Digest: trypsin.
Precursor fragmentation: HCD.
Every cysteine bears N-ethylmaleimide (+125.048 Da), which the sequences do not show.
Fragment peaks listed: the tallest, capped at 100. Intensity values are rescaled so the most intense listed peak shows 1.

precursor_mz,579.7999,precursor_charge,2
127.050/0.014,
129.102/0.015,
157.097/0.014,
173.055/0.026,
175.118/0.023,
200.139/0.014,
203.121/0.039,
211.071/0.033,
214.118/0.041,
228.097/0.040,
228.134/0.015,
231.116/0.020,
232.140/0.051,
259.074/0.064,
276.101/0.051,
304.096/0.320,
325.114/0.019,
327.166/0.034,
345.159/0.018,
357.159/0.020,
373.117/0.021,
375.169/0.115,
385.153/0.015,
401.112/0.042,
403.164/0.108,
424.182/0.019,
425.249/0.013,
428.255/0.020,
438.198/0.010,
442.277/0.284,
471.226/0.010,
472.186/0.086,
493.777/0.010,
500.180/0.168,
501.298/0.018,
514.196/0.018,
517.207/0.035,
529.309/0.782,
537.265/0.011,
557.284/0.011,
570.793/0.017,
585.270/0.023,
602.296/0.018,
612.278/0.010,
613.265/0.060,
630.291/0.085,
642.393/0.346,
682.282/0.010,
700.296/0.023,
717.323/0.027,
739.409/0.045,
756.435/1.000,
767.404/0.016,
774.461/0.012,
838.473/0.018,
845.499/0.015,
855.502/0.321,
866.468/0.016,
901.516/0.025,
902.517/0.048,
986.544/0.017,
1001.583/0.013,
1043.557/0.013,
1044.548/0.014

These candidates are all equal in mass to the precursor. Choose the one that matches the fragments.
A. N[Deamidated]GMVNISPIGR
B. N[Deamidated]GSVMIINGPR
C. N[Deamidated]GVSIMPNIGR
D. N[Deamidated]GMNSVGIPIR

Best fit: A
The matched b and y ions number 17 for A, 5 for B, 6 for C and 8 for D.

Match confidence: probable
Peaks accounted for: 173.055 = b2, 175.118 = y1, 200.139 = int NI-CO, 203.121 = int MV-CO, 214.118 = int VN, 228.134 = int NI, 231.116 = int MV, 232.140 = y2, 276.101 = a3, 304.096 = b3, 345.159 = int MVN, 375.169 = a4, 385.153 = b4-H2O, 403.164 = b4, 425.249 = y4-NH3, 428.255 = y8++, 442.277 = y4, 493.777 = y9++, 500.180 = b5-NH3, 517.207 = b5, 529.309 = y5, 570.793 = parent-H2O++, 602.296 = a6, 612.278 = b6-H2O, 613.265 = b6-NH3, 630.291 = b6, 642.393 = y6, 700.296 = b7-NH3, 717.323 = b7, 739.409 = y7-NH3, 756.435 = y7, 838.473 = y8-NH3, 855.502 = y8, 986.544 = y9, 1043.557 = y10